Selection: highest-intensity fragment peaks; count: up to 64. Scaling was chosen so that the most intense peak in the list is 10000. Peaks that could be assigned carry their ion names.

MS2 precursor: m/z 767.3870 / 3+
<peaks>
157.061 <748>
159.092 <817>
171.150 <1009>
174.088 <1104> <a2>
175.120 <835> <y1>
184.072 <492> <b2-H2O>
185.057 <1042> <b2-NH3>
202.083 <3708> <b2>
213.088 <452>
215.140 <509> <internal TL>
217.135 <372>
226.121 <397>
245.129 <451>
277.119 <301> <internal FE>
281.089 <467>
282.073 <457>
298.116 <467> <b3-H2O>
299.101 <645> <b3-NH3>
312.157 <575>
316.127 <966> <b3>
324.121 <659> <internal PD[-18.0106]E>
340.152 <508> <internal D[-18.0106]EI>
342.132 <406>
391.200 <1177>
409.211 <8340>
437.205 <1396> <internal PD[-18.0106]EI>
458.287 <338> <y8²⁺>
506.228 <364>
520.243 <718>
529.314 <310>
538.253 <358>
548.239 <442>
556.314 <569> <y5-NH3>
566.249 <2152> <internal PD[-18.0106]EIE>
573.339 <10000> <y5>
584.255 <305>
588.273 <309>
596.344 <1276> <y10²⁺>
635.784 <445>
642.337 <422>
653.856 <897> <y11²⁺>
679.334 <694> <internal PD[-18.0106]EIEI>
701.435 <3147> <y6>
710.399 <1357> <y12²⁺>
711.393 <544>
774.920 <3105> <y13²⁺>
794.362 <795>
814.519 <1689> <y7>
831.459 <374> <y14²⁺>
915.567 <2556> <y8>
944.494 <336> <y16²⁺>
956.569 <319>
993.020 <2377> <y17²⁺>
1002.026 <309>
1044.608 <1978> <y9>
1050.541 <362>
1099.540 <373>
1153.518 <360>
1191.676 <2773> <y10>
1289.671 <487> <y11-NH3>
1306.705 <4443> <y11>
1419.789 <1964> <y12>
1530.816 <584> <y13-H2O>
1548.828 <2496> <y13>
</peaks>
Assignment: NSNPD[-18.0106]EIEIDFETLKPSTLR
Est. probability: 60%
Alternative assignments: NSNPDE[-18.0106]IEIDFETLKPSTLR (25%)
Positional isomers that this scan does not fully resolve.
Protein's organism: Homo sapiens; Measured neutral mass: 2299.139 Da

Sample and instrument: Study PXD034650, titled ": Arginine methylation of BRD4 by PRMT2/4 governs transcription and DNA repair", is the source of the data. The origin of the sample is Homo sapiens. Experimental condition: strain: HEK293T; material: Myc-BRD4 immunoprecipitate gel band; genotype: overexpression of Myc-BRD4. The peptides result from digestion with trypsin. Data were collected with HCD fragmentation on Orbitrap Fusion Lumos.